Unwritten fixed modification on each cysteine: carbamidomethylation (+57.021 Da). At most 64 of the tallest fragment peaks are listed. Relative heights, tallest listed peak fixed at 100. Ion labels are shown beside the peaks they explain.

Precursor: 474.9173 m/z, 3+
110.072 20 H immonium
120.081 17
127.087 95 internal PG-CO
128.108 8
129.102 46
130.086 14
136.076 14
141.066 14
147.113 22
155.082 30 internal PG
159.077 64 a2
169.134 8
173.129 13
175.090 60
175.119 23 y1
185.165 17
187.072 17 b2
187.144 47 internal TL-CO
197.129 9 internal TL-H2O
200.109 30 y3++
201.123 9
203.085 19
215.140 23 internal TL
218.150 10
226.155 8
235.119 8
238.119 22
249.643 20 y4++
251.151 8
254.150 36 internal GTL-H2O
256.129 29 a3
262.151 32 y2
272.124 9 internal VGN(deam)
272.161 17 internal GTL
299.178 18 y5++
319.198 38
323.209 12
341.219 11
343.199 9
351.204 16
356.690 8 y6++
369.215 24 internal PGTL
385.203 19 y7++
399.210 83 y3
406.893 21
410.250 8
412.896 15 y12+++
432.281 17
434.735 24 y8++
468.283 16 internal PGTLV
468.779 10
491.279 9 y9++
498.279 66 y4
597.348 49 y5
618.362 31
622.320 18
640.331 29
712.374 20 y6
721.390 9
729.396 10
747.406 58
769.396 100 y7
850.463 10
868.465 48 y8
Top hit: DAPGTLVGN(deam)VVHSR
Reliability: 0.99
Other contenders: nothing close
PTMs: deamidation on N9
Calculated mass: 1421.7263 Da
Explained intensity: 62%
Backbone bonds with an ion: 10 of 13
From protein: Neurexophilin-2 (NXPH2, O95156)
Protein positions: 38-51
Species: Homo sapiens
Order not fixed by the main ion series: D1-A2, P3-T5

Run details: Sample species: Homo sapiens. Peptides were produced with trypsin as the protease. Fragment ions were generated by HCD.